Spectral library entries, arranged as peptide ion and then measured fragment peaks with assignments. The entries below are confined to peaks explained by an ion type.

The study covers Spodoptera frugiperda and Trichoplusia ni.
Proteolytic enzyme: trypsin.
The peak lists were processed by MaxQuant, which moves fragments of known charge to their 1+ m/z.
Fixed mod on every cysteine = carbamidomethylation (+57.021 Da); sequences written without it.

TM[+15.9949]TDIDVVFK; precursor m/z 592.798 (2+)
120.08 = 67 <imm. F>
129.10 = 85 <y1-H2O>
130.09 = 45 <y1-NH3>
147.11 = 88 <y1>
185.09 = 27 <b2-CH4SO>
231.08 = 9 <b2-H2O>
249.09 = 49 <b2>
276.17 = 12 <y2-H2O>
286.14 = 14 <b3-CH4SO>
294.18 = 100 <y2>
314.17 = 15 <internal DVV>
328.19 = 13 <internal IDV>
344.14 = 20 <internal DID>
393.25 = 68 <y3>
443.21 = 15 <internal DIDV>
445.19 = 36 <internal TDID>
465.17 = 6 <b4>
492.32 = 24 <y4>
607.34 = 24 <y5>
675.27 = 6 <b6-H2O>
835.46 = 23 <y7>
918.49 = 9 <y8-H2O>
936.50 = 33 <y8>
Probability: 99%